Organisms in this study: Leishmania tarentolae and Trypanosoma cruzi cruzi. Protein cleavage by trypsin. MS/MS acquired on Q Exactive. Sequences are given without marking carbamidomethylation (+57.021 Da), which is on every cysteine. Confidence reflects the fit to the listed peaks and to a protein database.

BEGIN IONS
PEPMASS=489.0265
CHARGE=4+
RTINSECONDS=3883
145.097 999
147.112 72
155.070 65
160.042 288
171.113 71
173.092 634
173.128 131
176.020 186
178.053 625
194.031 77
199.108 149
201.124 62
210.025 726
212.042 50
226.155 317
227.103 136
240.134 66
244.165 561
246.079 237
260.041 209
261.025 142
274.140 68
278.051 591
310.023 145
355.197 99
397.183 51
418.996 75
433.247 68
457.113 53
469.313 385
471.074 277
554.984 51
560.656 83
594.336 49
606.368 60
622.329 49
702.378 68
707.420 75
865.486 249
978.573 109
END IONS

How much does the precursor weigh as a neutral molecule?
1952.077 Da. Working: subtract the proton mass 1.00728 from the m/z, then multiply by 4.

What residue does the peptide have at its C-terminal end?
Residue: lysine (K).

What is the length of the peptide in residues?
The peptide is 18 residues long.

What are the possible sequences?
1. TATPEKFSILGTTHPKPK - 99%

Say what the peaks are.
* 147.11 = y1 +K
* 244.17 = y2 +P
* 469.31 = y4 +PK
* 606.37 = y5 +H
* 707.42 = y6 +T
* 865.49 = y8 +GT
* 433.25 = y8^2
* 978.57 = y9 +L
* 560.66 = y15^3
* 594.34 = y16^3 +T
* 173.09 = b2 +TA
* 274.14 = b3 +T
* 226.16 = y2-18
* 145.10 = a2
* 171.11 = int. LG
* 173.13 = int. SI-28
* 199.11 = int. TP
* 201.12 = int. SI
* 227.10 = int. PE
* 355.20 = int. PEK
* 397.18 = int. GTTH
* 702.38 = int. PEKFSI

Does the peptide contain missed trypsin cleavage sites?
1 in total, after K6.